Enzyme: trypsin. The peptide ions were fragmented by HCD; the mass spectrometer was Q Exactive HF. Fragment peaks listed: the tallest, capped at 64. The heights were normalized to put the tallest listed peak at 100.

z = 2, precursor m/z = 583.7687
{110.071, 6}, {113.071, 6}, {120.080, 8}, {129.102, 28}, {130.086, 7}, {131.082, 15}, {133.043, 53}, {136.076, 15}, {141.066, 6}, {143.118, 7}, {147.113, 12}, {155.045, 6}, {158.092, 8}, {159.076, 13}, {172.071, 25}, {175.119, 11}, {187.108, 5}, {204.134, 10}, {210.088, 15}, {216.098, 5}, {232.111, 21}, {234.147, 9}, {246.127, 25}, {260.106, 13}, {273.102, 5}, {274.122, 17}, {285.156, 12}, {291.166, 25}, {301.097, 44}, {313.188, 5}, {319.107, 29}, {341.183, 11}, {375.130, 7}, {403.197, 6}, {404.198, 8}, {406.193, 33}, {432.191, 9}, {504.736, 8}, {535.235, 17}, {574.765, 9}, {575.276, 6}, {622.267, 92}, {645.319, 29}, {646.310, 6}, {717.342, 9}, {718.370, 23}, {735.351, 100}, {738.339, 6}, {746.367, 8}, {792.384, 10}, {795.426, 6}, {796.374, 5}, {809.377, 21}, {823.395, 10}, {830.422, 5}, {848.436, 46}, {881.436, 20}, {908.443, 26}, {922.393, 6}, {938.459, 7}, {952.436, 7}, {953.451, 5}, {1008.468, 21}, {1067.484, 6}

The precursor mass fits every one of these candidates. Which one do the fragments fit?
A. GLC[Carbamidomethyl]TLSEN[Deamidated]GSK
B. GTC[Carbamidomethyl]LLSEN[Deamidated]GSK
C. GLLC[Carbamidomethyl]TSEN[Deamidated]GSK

Answer: B (GTC[Carbamidomethyl]LLSEN[Deamidated]GSK).

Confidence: confident, 99%
Assignments: {"y1-H2O": 129.102, "y1-NH3": 130.086, "a2": 131.082, "immonium C(cam)": 133.043, "b2-H2O": 141.066, "y1": 147.113, "b2": 159.076, "y2": 234.147, "internal-C[Carbamidomethyl]L-CO": 246.127, "internal-C[Carbamidomethyl]L": 274.122, "y3": 291.166, "b3-H2O": 301.097, "b3": 319.107, "a4": 404.198, "y4": 406.193, "b4": 432.191, "y9++": 504.736, "y5": 535.235, "p-H2O++": 574.765, "y6": 622.267, "y7-H2O": 717.342, "y7": 735.351, "y8-H2O": 830.422, "y8": 848.436, "y9": 1008.468}